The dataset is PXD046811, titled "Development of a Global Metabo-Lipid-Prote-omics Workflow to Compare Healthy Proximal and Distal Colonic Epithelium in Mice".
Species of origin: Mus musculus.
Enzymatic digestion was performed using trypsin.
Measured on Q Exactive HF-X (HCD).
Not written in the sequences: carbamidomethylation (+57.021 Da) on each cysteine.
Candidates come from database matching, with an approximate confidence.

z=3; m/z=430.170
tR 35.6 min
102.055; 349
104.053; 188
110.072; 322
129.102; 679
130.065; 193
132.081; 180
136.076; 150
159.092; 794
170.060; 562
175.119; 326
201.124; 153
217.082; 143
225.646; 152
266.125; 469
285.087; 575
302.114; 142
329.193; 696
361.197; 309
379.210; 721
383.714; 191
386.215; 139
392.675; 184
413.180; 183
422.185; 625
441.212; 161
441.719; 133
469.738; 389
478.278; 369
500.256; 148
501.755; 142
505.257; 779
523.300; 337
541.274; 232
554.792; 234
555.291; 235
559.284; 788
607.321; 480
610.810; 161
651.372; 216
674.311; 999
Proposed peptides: {"MEEDPEHMDR": "60%", "other": "40%"}
Measured neutral mass: 1287.488 Da
Peak annotations: imm(E) = 102.055; imm(M) = 104.053; imm(H) = 110.072; y1 = 175.119; y6++ = 392.675